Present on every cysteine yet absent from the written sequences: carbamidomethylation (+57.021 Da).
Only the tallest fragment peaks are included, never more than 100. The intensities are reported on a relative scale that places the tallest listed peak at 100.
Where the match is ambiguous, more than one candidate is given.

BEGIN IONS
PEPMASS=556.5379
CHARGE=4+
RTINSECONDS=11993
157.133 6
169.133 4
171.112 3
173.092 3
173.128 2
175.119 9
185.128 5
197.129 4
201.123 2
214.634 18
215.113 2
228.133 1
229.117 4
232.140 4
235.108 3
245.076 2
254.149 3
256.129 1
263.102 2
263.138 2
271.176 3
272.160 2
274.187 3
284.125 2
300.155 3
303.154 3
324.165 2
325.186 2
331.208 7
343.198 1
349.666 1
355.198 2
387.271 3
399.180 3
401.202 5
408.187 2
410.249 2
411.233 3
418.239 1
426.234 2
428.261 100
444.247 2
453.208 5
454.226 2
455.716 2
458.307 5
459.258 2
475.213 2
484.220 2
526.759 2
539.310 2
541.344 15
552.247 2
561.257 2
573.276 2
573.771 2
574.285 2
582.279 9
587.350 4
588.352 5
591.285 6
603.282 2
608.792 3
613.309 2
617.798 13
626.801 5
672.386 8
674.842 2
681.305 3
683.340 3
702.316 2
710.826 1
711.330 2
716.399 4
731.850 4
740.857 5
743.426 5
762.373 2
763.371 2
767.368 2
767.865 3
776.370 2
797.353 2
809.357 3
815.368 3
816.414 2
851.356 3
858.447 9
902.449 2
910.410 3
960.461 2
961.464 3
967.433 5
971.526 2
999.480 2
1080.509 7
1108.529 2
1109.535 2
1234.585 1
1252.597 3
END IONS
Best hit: SVHEPMQTGITAIDAMIPVGR 0.99
Mods: none
Molecular formula: C95H159N27O30S2
Theoretical neutral mass: 2222.1188 Da
Precursor mass error: +1.7 ppm
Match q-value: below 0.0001
Order taken from the database: S1-H3, P5-M6
Fragment matches:
y1 175.119
y2 232.140
y3 331.208
y4 428.261
y4^2+ 214.634
y5 541.344
y5^2+ 271.176
y6 672.386
y7 743.426
y8 858.447
y9 971.526
b3 324.165
b4 453.208
b6 681.305
b7 809.357
b8 910.410
b9 967.433
b9^2+ 484.220
b10 1080.509
b11^2+ 591.285
b12 1252.597
b12^2+ 626.801
b13^2+ 683.340
b14^2+ 740.857
b15^2+ 776.370
y2-NH3 215.113
y4-H2O 410.249
y4-NH3 411.233
b9-H2O^2+ 475.213
b11-H2O^2+ 582.279
b12-H2O 1234.585
b12-H2O^2+ 617.798
b14-H2O^2+ 731.850
b15-H2O^2+ 767.368
b15-NH3^2+ 767.865
int. AI-CO 157.133
int. PV-CO 169.133
int. GI 171.112
int. TA 173.092
int. AI 185.128
int. PV 197.129
int. ID-CO 201.123
int. ID 229.117
int. PVG 254.149
int. TGI 272.160
int. AID 300.155
int. GITA 343.198
int. TAID 401.202

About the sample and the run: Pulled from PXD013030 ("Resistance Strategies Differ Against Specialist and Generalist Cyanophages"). Conditions of this sample: organism: Synechococcus; treatment: uninfected. The peptides come from proteins digested with trypsin. Instrument used: Q Exactive. Fragmentation used: HCD.